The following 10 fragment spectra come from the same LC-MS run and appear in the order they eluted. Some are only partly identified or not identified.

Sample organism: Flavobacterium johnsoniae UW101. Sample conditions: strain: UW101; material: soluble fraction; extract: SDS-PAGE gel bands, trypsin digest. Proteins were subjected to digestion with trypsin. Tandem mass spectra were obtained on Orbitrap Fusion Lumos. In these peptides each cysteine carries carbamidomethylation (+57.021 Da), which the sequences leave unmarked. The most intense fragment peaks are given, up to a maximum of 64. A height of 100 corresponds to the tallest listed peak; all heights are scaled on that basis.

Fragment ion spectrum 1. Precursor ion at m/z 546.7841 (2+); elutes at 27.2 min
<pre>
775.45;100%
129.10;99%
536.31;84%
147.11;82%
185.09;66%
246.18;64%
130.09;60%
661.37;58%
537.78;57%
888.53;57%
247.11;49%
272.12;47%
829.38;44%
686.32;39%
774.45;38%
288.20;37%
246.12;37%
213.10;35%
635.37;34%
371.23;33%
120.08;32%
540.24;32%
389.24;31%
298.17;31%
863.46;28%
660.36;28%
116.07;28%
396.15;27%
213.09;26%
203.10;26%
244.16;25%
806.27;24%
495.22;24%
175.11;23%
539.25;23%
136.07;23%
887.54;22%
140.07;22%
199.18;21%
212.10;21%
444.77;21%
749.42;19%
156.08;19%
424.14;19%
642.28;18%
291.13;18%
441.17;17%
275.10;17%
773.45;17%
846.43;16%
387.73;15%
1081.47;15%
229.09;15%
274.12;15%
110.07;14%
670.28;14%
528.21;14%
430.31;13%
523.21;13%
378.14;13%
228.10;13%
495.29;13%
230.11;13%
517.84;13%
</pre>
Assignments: no ion series assigned
Match: unassigned

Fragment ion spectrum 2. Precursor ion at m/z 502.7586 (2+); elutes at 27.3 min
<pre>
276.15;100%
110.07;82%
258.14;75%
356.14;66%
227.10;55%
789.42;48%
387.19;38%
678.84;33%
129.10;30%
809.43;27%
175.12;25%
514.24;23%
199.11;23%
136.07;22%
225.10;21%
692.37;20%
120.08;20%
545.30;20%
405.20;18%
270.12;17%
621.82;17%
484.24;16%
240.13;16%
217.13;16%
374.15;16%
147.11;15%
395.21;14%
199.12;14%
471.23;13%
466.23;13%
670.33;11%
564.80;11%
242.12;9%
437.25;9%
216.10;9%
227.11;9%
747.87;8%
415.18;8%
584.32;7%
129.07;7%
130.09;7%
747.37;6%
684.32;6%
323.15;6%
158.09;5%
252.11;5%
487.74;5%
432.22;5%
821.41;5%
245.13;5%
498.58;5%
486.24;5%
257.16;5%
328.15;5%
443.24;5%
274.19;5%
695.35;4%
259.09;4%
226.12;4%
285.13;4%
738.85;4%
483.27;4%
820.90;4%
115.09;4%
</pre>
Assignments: 175.12 y1, 432.22 y3, 545.30 y4, 692.37 y5, 789.42 y6, 395.21 y6++, 216.10 b2, 158.09 y1-NH3, 120.08 immonium F
Match: TNPFLQER
Estimated confidence: 85%
Not ruled out: n/a

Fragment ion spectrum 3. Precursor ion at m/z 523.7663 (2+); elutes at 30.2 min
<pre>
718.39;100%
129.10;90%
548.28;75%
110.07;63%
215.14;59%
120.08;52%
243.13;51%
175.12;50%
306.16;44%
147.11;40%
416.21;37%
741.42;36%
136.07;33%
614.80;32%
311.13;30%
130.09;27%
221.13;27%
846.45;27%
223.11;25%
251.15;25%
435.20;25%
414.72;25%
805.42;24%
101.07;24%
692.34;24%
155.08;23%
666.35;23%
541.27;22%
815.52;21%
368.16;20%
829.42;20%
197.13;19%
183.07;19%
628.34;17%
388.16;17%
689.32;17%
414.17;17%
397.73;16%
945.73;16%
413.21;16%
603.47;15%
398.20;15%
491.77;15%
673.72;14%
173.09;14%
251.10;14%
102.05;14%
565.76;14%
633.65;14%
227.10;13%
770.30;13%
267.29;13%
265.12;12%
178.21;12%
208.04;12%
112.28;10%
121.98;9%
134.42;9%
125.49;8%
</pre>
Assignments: 175.12 y1, 306.16 y2, 435.20 y3, 548.28 y4, 718.39 y6, 846.45 y7, 829.42 y7-NH3, 414.72 y7-H2O++, 183.07 b2-H2O, 311.13 b3-H2O, 368.16 b4-H2O, 102.05 a1, 173.09 a2, 101.07 immonium Q
Match: EAQGLLEMR
Estimated confidence: 95%
Not ruled out: n/a

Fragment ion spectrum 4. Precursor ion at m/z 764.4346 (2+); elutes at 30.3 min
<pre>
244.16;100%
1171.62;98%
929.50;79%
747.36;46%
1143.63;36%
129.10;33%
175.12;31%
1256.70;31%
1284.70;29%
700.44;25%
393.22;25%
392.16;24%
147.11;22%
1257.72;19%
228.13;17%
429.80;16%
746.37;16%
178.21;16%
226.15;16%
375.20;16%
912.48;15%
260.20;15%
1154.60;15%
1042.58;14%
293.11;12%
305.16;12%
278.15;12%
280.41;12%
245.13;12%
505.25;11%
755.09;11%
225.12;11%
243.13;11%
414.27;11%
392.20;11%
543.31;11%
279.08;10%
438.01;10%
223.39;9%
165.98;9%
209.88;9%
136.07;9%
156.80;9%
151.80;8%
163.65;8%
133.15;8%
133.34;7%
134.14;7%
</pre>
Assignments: 147.11 y1, 244.16 y2, 929.50 b9, 1042.58 b10, 1171.62 b11, 1284.70 b12, 129.10 y1-H2O, 226.15 y2-H2O, 912.48 b9-NH3, 1154.60 b11-NH3, 1143.63 a11
Match: RVLVSATSDIEIPK
Estimated confidence: 90%
Not ruled out: n/a

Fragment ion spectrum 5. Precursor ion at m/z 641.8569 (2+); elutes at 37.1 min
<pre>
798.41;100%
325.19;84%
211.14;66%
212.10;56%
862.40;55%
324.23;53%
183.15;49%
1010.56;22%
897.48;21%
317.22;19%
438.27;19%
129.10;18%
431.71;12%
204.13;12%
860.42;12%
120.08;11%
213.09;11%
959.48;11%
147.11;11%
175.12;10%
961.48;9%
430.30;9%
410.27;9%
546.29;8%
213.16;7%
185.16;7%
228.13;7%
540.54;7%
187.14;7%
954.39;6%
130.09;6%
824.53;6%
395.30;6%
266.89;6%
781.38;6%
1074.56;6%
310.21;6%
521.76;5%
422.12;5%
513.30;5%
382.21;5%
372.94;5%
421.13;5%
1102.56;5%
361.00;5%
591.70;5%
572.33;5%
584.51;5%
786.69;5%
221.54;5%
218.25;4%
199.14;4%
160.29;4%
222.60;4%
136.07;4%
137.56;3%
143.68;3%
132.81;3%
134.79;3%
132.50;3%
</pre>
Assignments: 147.11 y1, 204.13 y2, 546.29 y5, 860.42 y7, 959.48 y8, 211.14 b2, 324.23 b3, 129.10 y1-H2O, 130.09 y1-NH3, 183.15 a2, 310.21 int. PIV
Match: IPIVWQINDGK
Estimated confidence: 80%
Not ruled out: n/a

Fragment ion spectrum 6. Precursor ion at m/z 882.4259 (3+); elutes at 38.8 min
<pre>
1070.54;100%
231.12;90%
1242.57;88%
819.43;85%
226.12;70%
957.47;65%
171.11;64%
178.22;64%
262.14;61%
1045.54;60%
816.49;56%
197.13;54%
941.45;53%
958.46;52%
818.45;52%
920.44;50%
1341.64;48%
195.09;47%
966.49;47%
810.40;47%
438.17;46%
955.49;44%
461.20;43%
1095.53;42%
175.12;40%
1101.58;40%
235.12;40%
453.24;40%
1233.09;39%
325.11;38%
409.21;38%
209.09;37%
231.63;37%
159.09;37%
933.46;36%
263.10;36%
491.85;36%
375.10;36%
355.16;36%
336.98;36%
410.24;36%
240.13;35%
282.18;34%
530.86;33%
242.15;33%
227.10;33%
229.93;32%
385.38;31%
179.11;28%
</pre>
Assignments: 175.12 y1, 955.49 y8, 1242.57 y11, 1341.64 y12, 1045.54 b9
Match: ALSDRFQNICVVGDDAQSIYAFR
Estimated confidence: 90%
Not ruled out: n/a

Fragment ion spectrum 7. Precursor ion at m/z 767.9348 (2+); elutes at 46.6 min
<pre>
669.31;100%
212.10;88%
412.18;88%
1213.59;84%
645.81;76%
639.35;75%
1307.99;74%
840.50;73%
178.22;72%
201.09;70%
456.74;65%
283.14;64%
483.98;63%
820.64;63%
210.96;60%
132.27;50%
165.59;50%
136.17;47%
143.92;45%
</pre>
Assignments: no ion series assigned
Match: unidentified

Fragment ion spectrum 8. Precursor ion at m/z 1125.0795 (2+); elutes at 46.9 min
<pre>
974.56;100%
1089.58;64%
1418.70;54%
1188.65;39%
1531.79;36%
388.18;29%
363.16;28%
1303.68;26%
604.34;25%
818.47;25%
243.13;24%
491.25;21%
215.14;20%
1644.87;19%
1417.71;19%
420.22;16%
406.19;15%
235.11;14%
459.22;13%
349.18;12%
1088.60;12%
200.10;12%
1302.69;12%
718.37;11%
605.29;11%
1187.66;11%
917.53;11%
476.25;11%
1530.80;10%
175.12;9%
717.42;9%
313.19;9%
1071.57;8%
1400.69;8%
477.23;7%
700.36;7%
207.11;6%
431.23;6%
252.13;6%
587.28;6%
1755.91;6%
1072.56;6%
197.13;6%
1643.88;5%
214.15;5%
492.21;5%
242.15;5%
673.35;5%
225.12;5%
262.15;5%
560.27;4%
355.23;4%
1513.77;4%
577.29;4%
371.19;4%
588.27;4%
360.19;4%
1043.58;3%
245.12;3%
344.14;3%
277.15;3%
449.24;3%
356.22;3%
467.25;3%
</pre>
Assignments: no ion series assigned
Match: none found
Seems to contain ions of: EIYAQLIDDVNGVTILAASSR (2+, m/z 1124.59): 175.12 y1, 243.13 b2, 262.15 y2, 349.18 y3, 406.19 b3, 420.22 y4, 477.23 b4, 491.25 y5, 604.34 y6, 605.29 b5, 818.47 y8

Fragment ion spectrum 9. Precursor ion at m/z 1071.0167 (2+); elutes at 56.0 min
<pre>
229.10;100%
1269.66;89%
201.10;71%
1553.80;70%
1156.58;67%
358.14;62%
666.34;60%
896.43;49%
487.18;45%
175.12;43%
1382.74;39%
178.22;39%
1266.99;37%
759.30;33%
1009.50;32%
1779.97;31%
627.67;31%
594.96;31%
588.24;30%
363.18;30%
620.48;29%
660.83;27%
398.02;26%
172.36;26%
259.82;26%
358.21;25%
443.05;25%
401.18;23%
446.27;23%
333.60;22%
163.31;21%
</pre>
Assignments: no ion series assigned
Match: not identified

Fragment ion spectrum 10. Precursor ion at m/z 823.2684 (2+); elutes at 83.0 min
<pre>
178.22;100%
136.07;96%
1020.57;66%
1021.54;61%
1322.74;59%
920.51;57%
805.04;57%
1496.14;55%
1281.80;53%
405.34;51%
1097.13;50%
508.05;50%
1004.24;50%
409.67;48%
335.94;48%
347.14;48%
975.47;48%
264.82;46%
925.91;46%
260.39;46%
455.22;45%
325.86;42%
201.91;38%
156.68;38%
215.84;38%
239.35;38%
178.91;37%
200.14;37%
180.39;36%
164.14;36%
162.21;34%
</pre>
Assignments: no ion series assigned
Match: unassigned